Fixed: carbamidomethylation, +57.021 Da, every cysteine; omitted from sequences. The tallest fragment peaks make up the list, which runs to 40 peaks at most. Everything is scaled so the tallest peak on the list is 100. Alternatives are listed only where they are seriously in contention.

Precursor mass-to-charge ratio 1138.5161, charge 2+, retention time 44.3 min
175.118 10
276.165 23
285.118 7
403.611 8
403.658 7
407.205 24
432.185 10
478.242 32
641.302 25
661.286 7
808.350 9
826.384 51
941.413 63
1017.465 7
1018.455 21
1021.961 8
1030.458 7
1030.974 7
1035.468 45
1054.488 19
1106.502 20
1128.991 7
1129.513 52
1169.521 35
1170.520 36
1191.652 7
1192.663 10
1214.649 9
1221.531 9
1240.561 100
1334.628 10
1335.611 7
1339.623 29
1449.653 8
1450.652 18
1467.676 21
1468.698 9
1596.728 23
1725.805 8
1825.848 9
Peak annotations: 175.118 y1 +R | 276.165 y2 +T | 407.205 y3 +M | 478.242 y4 +A | 641.302 y5 +Y | 826.384 y7 +GQ | 941.413 y8 +D | 1054.488 y9 +I | 1169.521 y10 +D | 1240.561 y11 +A | 1339.623 y12 +V | 1467.676 y13 +Q | 1596.728 y14 +E | 1825.848 y16 +TQ | 1030.458 y18^2 +SF | 808.350 b7 | 1035.468 b9 +QV | 1106.502 b10 +A | 1221.531 b11 +D | 1334.628 b12 +I | 1449.653 b13 +D | 1450.652 y13-NH3 | 1021.961 y18-NH3^2 | 285.118 b3-H2O | 432.185 b4-H2O | 661.286 b6-H2O | 1017.465 b9-H2O | 1018.455 b9-NH3 | 1128.991 precursor-H2O^2 | 1129.513 precursor-NH3^2 | 1170.520 y10 isotope
Hits:
- SQSFTQEQVADIDGQYAMTR with an M+1 precursor | 90%
Mods: none
Monoisotopic mass: 2274.0223 Da
Source protein: Catenin beta-1 (CTNNB1, P35222)
Position in protein: 71-90
Taxon: Homo sapiens
Residues the ladder does not order: S1-Q2, S3-F4, T5-Q6, G14-Q15

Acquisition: Sample species: Homo sapiens. Peptides were fragmented with HCD.